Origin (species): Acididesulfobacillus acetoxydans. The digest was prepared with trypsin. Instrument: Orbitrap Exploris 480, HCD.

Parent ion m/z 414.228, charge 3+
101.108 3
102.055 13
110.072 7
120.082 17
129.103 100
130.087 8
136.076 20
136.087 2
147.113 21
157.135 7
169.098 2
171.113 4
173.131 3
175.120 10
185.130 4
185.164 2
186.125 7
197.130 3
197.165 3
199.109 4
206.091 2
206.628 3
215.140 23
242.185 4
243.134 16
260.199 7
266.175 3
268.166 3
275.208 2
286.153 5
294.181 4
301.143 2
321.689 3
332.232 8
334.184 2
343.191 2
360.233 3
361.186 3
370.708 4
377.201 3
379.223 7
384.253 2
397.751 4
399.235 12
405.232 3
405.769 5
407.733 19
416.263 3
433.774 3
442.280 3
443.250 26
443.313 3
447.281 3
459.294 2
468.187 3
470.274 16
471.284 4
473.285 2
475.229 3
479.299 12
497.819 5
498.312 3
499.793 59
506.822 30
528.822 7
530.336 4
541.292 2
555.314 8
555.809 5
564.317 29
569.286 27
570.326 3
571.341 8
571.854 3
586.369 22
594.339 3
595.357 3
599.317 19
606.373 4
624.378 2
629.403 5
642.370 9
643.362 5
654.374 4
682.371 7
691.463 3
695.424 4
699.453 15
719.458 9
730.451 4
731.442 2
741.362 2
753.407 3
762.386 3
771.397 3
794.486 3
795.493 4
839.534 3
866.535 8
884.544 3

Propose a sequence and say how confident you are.
RELAEYFGKK, high, 99%

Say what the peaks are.
immonium K at 101.108; immonium E at 102.055; immonium F at 120.082; y1-H2O at 129.103; y1-NH3 at 130.087; immonium Y at 136.076; y1 at 147.113; y2 at 275.208; b2 at 286.153; y5 2+ at 321.689; y3 at 332.232; y6-H2O 2+ at 377.201; b3 at 399.235; a4 at 442.280; b4 at 470.274; b8-NH3 2+ at 475.229; y4 at 479.299; b5 at 599.317; y5 at 642.370; y6-H2O at 753.407; b6 at 762.386; y6 at 771.397